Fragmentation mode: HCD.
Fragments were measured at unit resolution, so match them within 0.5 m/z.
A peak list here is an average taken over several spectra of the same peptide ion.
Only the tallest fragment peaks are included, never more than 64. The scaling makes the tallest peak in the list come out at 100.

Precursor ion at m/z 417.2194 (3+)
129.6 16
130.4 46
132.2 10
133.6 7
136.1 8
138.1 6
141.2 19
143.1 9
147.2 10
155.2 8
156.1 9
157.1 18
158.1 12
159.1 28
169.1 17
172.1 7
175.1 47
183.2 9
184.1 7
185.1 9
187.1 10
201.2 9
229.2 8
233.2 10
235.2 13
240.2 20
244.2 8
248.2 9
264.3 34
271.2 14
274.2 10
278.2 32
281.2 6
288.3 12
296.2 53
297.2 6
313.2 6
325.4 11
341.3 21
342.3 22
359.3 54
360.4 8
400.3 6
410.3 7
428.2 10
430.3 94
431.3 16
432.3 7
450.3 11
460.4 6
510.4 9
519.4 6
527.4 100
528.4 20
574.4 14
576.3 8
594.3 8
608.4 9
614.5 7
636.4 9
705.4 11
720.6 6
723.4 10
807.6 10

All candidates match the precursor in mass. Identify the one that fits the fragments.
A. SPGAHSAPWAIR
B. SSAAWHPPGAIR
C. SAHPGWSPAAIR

(C)

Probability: 0.99
Assigned peaks: {"y5": 527.4, "y4": 430.3, "y3": 359.3, "b3": 296.2, "y1": 175.1, "y5++": 264.3, "b3-H2O": 278.2, "y3-NH3": 342.3, "y3-H2O": 341.3, "y5 isotope": 528.4, "y1-H2O": 157.1, "y4 isotope": 431.3, "y2-NH3": 271.2, "y2": 288.3, "b5": 450.3, "b7": 723.4, "b6": 636.4, "y5-NH3": 510.4, "y3 isotope": 360.4, "y6": 614.5}